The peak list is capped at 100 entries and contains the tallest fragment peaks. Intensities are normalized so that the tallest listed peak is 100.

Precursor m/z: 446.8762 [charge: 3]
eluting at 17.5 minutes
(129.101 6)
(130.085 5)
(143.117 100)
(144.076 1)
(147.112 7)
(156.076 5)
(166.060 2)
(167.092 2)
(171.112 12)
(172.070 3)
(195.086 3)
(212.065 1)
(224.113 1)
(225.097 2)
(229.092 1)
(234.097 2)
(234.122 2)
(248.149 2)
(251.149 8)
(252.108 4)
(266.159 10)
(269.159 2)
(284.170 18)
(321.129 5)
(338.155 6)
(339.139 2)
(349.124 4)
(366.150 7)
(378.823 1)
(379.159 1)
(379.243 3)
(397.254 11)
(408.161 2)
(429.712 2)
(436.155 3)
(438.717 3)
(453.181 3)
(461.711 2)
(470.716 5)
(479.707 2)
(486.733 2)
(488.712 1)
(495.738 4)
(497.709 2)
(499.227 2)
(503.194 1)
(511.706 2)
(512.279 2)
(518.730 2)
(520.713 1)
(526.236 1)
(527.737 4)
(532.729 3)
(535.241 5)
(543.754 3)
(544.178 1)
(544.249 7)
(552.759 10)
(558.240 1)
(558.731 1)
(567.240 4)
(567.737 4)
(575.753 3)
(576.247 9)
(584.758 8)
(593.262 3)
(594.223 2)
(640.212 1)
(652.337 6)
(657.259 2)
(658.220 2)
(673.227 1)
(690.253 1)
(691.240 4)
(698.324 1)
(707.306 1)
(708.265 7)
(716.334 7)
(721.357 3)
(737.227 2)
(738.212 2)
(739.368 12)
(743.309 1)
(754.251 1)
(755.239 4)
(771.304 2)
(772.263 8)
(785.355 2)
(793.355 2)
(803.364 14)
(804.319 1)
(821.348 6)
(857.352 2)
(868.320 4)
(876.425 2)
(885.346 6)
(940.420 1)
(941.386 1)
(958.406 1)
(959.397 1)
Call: GLNGGHSGM[+15.9949]DIHK [99%]
Formula: C54H87N19O19S | Precursor error: -5.9 ppm | Explained intensity: 66% | Bonds covered: 10 of 12 | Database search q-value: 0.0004 | Organism: Flavobacterium johnsoniae | Precursor neutral mass: 1337.607 Da
Matched peaks:
* 147.112 = y1 +K
* 284.170 = y2 +H
* 397.254 = y3 +I
* 512.279 = y4 +D
* 716.334 = y6 +GM[+15.9949]
* 803.364 = y7 +S
* 940.420 = y8 +H
* 470.716 = y8²⁺
* 499.227 = y9²⁺ +G
* 527.737 = y10²⁺ +G
* 584.758 = y11²⁺ +N
* 171.112 = b2 +GL
* 129.101 = y1-H2O
* 130.085 = y1-NH3
* 266.159 = y2-H2O
* 379.243 = y3-H2O
* 652.337 = y6-CH4SO
* 698.324 = y6-H2O
* 739.368 = y7-CH4SO
* 785.355 = y7-H2O
* 876.425 = y8-CH4SO
* 438.717 = y8-CH4SO²⁺
* 461.711 = y8-H2O²⁺
* 495.738 = y10-CH4SO²⁺
* 518.730 = y10-H2O²⁺
* 552.759 = y11-CH4SO²⁺
* 575.753 = y11-H2O²⁺
* 576.247 = y11-NH3²⁺
* 143.117 = a2
* 144.076 = internal-NG-CO
* 167.092 = internal-GH-CO
* 172.070 = internal-NG
* 195.086 = internal-GH
* 225.097 = internal-HS
* 229.092 = internal-NGG
* 251.149 = internal-IH
* 252.108 = internal-GGH
* 339.139 = internal-GGHS
* 366.150 = internal-NGGH

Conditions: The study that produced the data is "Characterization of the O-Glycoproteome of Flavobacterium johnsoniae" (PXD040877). Species sampled: Flavobacterium johnsoniae UW101. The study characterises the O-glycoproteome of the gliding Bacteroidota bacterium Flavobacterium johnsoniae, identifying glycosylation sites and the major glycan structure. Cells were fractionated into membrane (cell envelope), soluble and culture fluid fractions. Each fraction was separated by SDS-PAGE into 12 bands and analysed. Sample conditions: strain: UW101; material: soluble fraction; extract: SDS-PAGE gel bands, trypsin digest. Protein digestion was performed with trypsin. Note that the instrument was Orbitrap Fusion Lumos.